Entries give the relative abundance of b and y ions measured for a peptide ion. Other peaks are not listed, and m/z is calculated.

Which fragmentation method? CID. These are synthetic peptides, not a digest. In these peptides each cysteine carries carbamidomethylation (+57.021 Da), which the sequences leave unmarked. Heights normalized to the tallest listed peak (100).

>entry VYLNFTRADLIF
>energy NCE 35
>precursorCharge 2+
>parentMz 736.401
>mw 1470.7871
| m/z | Int. % | Ion |
| :-: | :-: | :-: |
| 263.139 | 3.0 | b2 |
| 279.170 | 10.0 | y2 |
| 376.223 | 2.0 | b3 |
| 392.254 | 2.0 | y3 |
| 490.266 | 1.0 | b4 |
| 507.281 | 1.0 | y4 |
| 540.777 | 16.0 | b9 2+ |
| 578.318 | 1.0 | y5 |
| 597.319 | 100.0 | b10 2+ |
| 605.335 | 7.0 | y10 2+ |
| 637.334 | 3.0 | b5 |
| 653.861 | 91.0 | b11 2+ |
| 686.867 | 1.0 | y11 2+ |
| 835.467 | 6.0 | y7 |
| 894.483 | 7.0 | b7 |
| 965.520 | 5.0 | b8 |
| 982.536 | 3.0 | y8 |
| 1080.547 | 13.0 | b9 |
| 1096.579 | 4.0 | y9 |
| 1193.631 | 56.0 | b10 |
| 1209.663 | 3.0 | y10 |
| 1306.715 | 4.0 | b11 |
//

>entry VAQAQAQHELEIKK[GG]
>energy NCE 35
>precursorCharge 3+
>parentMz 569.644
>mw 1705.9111
| m/z | Int. % | Ion |
| :-: | :-: | :-: |
| 171.113 | 6.0 | b2 |
| 261.156 | 7.0 | y1 |
| 299.171 | 14.0 | b3 |
| 370.208 | 10.0 | b4 |
| 372.734 | 3.0 | y5 2+ |
| 389.251 | 7.0 | y2 |
| 417.714 | 2.0 | b8 2+ |
| 437.256 | 1.0 | y6 2+ |
| 482.236 | 17.0 | b9 2+ |
| 498.267 | 11.0 | b5 |
| 502.335 | 20.0 | y3 |
| 505.785 | 20.0 | y7 2+ |
| 538.778 | 18.0 | b10 2+ |
| 603.299 | 19.0 | b11 2+ |
| 605.333 | 43.0 | y9 2+ |
| 631.377 | 22.0 | y4 |
| 659.841 | 2.0 | b12 2+ |
| 669.362 | 41.0 | y10 2+ |
| 697.363 | 7.0 | b7 |
| 704.881 | 100.0 | y11 2+ |
| 723.889 | 20.0 | b13 2+ |
| 744.461 | 7.0 | y5 |
| 768.910 | 98.0 | y12 2+ |
| 804.429 | 53.0 | y13 2+ |
| 873.504 | 2.0 | y6 |
| 963.464 | 3.0 | b9 |
| 1076.548 | 2.0 | b10 |
//

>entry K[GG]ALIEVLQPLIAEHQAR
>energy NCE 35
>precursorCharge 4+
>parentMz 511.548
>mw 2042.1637
| m/z | Int. % | Ion |
| :-: | :-: | :-: |
| 246.156 | 1.0 | y2 |
| 256.140 | 2.0 | y4 2+ |
| 314.182 | 2.0 | b2 |
| 335.200 | 3.0 | b5 2+ |
| 345.530 | 23.0 | y9 3+ |
| 356.180 | 6.0 | y6 2+ |
| 374.215 | 2.0 | y3 |
| 384.734 | 17.0 | b6 2+ |
| 388.216 | 6.0 | y10 3+ |
| 412.722 | 9.0 | y7 2+ |
| 425.910 | 24.0 | y11 3+ |
| 427.266 | 14.0 | b3 |
| 441.276 | 37.0 | b7 2+ |
| 458.933 | 13.0 | y12 3+ |
| 469.264 | 4.0 | y8 2+ |
| 501.947 | 3.0 | y13 3+ |
| 517.791 | 100.0 | y9 2+ |
| 539.642 | 1.0 | y14 3+ |
| 540.350 | 7.0 | b4 |
| 581.820 | 56.0 | y10 2+ |
| 601.016 | 2.0 | y16 3+ |
| 610.374 | 1.0 | b10 2+ |
| 623.691 | 1.0 | b16 3+ |
| 638.362 | 28.0 | y11 2+ |
| 640.316 | 7.0 | y5 |
| 666.916 | 1.0 | b11 2+ |
| 669.393 | 14.0 | b5 |
| 687.896 | 7.0 | y12 2+ |
| 711.353 | 9.0 | y6 |
| 752.418 | 6.0 | y13 2+ |
| 766.956 | 2.0 | b13 2+ |
| 768.461 | 39.0 | b6 |
| 824.437 | 6.0 | y7 |
| 881.545 | 5.0 | b7 |
| 1009.604 | 2.0 | b8 |
//

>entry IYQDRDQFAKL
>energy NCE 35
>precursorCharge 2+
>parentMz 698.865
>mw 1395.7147
| m/z | Int. % | Ion |
| :-: | :-: | :-: |
| 260.197 | 13.0 | y2 |
| 277.155 | 3.0 | b2 |
| 331.234 | 6.0 | y3 |
| 405.213 | 3.0 | b3 |
| 439.248 | 4.0 | y7 2+ |
| 478.302 | 4.0 | y4 |
| 496.762 | 2.0 | y8 2+ |
| 520.240 | 12.0 | b4 |
| 533.751 | 3.0 | b8 2+ |
| 560.791 | 7.0 | y9 2+ |
| 569.270 | 5.0 | b9 2+ |
| 606.361 | 13.0 | y5 |
| 633.317 | 25.0 | b10 2+ |
| 642.323 | 60.0 | y10 2+ |
| 676.341 | 14.0 | b5 |
| 791.368 | 29.0 | b6 |
| 877.489 | 18.0 | y7 |
| 919.427 | 11.0 | b7 |
| 992.516 | 5.0 | y8 |
| 1066.495 | 27.0 | b8 |
| 1120.575 | 7.0 | y9 |
| 1137.532 | 100.0 | b9 |
//

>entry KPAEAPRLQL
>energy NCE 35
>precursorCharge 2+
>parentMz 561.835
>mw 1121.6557
| m/z | Int. % | Ion |
| :-: | :-: | :-: |
| 226.155 | 11.4 | b2 |
| 297.192 | 2.9 | b3 |
| 426.235 | 5.7 | b4 |
| 432.259 | 7.1 | b8 2+ |
| 496.288 | 21.4 | b9 2+ |
| 497.272 | 100.0 | b5 |
| 529.346 | 1.4 | y4 |
| 626.398 | 37.1 | y5 |
| 697.436 | 32.9 | y6 |
| 826.478 | 42.8 | y7 |
| 863.510 | 2.9 | b8 |
| 897.515 | 45.7 | y8 |
| 994.568 | 64.3 | y9 |
//

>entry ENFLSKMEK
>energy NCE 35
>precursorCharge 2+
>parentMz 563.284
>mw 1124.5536
| m/z | Int. % | Ion |
| :-: | :-: | :-: |
| 244.093 | 25.0 | b2 |
| 276.155 | 12.5 | y2 |
| 368.207 | 12.5 | y6 2+ |
| 391.161 | 25.0 | b3 |
| 407.196 | 25.0 | y3 |
| 425.710 | 12.5 | b7 2+ |
| 441.741 | 31.2 | y7 2+ |
| 490.231 | 12.5 | b8 2+ |
| 498.763 | 75.0 | y8 2+ |
| 504.245 | 12.5 | b4 |
| 535.291 | 56.2 | y4 |
| 591.277 | 6.2 | b5 |
| 622.323 | 100.0 | y5 |
| 719.372 | 18.8 | b6 |
| 735.407 | 68.8 | y6 |
| 850.413 | 75.0 | b7 |
| 882.475 | 50.0 | y7 |
| 979.455 | 31.2 | b8 |
| 996.518 | 6.2 | y8 |
//

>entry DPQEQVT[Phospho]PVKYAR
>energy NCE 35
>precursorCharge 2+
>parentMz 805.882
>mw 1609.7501
| m/z | Int. % | Ion |
| :-: | :-: | :-: |
| 409.219 | 9.0 | y3 |
| 470.188 | 3.0 | b4 |
| 537.314 | 4.0 | y4 |
| 598.247 | 3.0 | b5 |
| 635.813 | 3.0 | y10 2+ |
| 697.315 | 4.0 | b6 |
| 699.842 | 62.0 | y11 2+ |
| 733.436 | 20.0 | y6 |
| 748.369 | 100.0 | y12 2+ |
| 914.450 | 5.0 | y7 |
| 1013.518 | 2.0 | y8 |
| 1074.450 | 1.0 | b9 |
| 1141.577 | 1.0 | y9 |
| 1202.545 | 2.0 | b10 |
| 1270.619 | 2.0 | y10 |
//

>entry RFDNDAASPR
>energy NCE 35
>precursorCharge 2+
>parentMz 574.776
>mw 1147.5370
| m/z | Int. % | Ion |
| :-: | :-: | :-: |
| 175.119 | 3.0 | y1 |
| 272.172 | 5.0 | y2 |
| 304.177 | 4.0 | b2 |
| 359.204 | 3.0 | y3 |
| 360.159 | 1.0 | b6 2+ |
| 419.204 | 50.0 | b3 |
| 430.241 | 3.0 | y4 |
| 501.278 | 100.0 | y5 |
| 533.247 | 4.0 | b4 |
| 616.305 | 3.0 | y6 |
| 648.274 | 81.0 | b5 |
| 719.311 | 3.0 | b6 |
| 730.348 | 45.0 | y7 |
| 790.348 | 8.0 | b7 |
| 845.375 | 8.0 | y8 |
| 877.380 | 17.0 | b8 |
| 974.433 | 3.0 | b9 |
| 992.443 | 10.0 | y9 |
//

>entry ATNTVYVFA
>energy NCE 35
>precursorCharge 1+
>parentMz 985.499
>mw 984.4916
| m/z | Int. % | Ion |
| :-: | :-: | :-: |
| 388.183 | 4.3 | b4 |
| 487.251 | 17.1 | b5 |
| 499.255 | 7.1 | y4 |
| 598.324 | 5.7 | y5 |
| 650.314 | 24.3 | b6 |
| 749.383 | 100.0 | b7 |
| 896.451 | 95.7 | b8 |
//